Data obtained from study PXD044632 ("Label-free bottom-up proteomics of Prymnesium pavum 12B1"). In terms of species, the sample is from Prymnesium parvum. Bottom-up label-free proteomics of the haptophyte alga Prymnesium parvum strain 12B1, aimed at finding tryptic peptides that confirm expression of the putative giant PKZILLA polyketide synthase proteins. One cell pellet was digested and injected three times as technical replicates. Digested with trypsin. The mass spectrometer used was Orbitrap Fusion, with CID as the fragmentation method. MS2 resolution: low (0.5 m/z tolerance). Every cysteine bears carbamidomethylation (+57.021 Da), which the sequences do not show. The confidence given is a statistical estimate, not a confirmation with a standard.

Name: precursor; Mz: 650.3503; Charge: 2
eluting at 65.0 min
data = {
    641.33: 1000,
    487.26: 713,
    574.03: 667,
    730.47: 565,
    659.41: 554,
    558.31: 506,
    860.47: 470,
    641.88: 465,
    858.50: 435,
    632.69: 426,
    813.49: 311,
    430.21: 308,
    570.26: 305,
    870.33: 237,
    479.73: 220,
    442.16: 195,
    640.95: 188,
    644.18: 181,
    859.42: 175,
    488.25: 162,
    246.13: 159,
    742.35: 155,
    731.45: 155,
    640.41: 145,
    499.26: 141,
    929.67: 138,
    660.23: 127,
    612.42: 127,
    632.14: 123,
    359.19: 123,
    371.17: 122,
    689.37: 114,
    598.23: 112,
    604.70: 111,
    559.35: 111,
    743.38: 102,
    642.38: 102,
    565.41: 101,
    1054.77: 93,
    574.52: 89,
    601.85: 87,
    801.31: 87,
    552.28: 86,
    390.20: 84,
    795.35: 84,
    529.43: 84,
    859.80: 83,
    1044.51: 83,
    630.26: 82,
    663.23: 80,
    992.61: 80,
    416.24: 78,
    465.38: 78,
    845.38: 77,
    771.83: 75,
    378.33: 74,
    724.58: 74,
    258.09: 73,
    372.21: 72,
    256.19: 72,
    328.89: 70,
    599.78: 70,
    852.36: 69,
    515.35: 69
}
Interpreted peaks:
m/z 246.13: y2
m/z 256.19: b3
m/z 359.19: y3
m/z 371.17: b4
m/z 430.21: y4
m/z 442.16: b5
m/z 465.38: y11²⁺
m/z 487.26: y5
m/z 488.25: y5 iso1
m/z 499.26: b6
m/z 552.28: b7-H2O
m/z 558.31: y6
m/z 559.35: y6 iso1
m/z 570.26: b7
m/z 659.41: y7
m/z 660.23: y7 iso1
m/z 730.47: y8
m/z 731.45: y8 iso1
m/z 742.35: b9
m/z 795.35: b10-H2O
m/z 801.31: y9
m/z 813.49: b10
m/z 852.36: b11-H2O
m/z 858.50: y10
m/z 859.42: y10 iso1
m/z 870.33: b11
m/z 1044.51: y12
Assignment: AALDAGAATAGALAR, 0.99
Theoretical neutral mass: 1298.6943 Da; Mass error: -6.3 ppm; Cleavages seen: 11 of 14; From protein: C2 domain-containing protein (AB1Y20_005430, A0AB34J496); Species: Prymnesium parvum; Residues whose order the peaks leave open: A1-L3, A14-R15